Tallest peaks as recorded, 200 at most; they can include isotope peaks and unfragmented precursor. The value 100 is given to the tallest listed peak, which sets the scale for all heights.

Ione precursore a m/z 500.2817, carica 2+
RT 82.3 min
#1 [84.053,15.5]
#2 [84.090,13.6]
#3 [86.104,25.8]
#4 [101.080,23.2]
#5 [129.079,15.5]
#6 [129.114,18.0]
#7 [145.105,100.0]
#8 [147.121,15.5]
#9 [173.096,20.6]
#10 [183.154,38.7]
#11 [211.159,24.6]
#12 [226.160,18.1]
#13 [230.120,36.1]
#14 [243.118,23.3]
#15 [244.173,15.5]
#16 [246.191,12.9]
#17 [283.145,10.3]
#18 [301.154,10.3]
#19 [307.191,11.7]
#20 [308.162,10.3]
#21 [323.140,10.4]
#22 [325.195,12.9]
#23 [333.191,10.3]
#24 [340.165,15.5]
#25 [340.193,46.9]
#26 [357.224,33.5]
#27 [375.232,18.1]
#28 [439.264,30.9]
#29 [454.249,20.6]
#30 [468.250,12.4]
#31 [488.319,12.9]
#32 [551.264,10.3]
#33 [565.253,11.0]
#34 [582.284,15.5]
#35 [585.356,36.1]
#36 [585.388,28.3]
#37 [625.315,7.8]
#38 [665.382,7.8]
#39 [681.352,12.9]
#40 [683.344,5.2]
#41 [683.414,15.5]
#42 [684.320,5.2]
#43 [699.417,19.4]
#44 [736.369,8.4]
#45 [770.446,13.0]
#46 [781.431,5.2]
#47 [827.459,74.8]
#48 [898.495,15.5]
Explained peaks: {"585.36": "y5", "699.42": "y6", "770.45": "y7", "827.46": "y8", "898.50": "y9", "301.15": "b4", "283.15": "b4-H2O", "736.37": "b8-H2O"}
Call: TAGANPIEVK (prob. 99%)
Mods: none; Formula: C43H74N12O15; Precursor mass error: +9.2 ppm; Matched intensity: 19%; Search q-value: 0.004; Protein match: Chaperonin GroEL (groEL, P42383); Protein's organism: Helicobacter pylori; Peptide ends: one end was not made by the enzyme

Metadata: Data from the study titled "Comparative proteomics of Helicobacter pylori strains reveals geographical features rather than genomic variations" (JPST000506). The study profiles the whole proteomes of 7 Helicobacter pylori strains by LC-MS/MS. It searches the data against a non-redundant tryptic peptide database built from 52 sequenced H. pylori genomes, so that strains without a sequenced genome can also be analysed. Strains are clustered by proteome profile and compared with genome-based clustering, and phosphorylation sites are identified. Conditions of this sample: organism: Helicobacter pylori. The digesting enzyme was trypsin.